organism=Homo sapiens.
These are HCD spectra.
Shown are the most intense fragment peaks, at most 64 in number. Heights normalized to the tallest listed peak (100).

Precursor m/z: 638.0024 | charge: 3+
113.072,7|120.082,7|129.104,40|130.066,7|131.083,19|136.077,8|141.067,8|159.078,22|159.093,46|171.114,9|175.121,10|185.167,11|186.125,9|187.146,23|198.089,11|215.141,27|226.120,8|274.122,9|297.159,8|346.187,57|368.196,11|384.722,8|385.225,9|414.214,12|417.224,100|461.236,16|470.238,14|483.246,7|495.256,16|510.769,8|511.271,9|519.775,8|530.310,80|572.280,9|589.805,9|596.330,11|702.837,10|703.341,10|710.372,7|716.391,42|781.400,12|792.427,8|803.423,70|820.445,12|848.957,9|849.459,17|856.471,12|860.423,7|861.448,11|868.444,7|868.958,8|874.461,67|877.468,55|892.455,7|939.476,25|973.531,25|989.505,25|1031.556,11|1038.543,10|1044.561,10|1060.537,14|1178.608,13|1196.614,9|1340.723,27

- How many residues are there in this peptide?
  It has 22 residues.

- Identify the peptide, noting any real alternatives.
  GTGGGGGKPQAAVASWLAGGGR
Match confidence: very high, 99%

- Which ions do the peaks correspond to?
  y1	175.121
y4	346.187
y5	417.224
y6	530.310
y7	716.391
y8	803.423
y9	874.461
y10	973.531
y11	1044.561
y14	1340.723
y18++	820.445
y19++	848.957
y20++	877.468
b2	159.078
b8	572.280
b11	868.444
b12	939.476
b12++	470.238
b13	1038.543
b13++	519.775
b15	1196.614
y20-NH3++	868.958
b2-H2O	141.067
b3-H2O	198.089
b12-H2O++	461.236
b13-H2O++	510.769
b15-H2O	1178.608
b15-H2O++	589.805
a2	131.083
internal AV	171.114
internal GK	186.125
internal PQ	226.120
internal SW	274.122
internal PQA	297.159
internal PQAA	368.196
W immonium	159.093
b13-H2O++ isotope	511.271
y19++ isotope	849.459

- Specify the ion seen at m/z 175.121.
  m/z 175.121 is y1: the last residue (R), charge 1+.